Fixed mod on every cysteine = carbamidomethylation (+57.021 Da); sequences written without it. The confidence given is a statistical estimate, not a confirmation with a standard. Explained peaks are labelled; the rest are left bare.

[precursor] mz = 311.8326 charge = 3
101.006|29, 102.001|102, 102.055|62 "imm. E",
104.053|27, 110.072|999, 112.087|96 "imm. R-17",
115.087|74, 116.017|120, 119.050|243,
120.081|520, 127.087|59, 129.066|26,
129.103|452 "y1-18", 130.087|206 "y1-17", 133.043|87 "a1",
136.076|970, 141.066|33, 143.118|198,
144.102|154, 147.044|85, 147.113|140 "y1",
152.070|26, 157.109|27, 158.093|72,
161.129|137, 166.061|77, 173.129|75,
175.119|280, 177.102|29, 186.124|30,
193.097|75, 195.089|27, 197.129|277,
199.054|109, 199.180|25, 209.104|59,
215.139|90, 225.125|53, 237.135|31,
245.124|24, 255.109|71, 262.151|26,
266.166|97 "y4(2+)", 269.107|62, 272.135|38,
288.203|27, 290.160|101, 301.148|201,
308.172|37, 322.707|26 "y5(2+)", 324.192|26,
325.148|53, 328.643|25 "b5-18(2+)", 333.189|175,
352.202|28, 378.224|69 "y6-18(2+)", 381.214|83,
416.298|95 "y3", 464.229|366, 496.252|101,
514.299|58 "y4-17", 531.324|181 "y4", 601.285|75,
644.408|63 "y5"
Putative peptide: CELDRLK [fairly high]
Explained intensity: 20% | Taxon: Neurospora crassa | Measured neutral mass: 932.476 Da

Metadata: The sample material stems from Neurospora crassa. Sample conditions: strain: FGSC 2489; genotype: wild type; medium: Vogel's salts, pre-grown on 2% sucrose; treatment: D-galacturonic acid + L-rhamnose; dose: 1 mM each; time: 2 minute. Cleavage enzyme: trypsin. These spectra were measured on Q Exactive.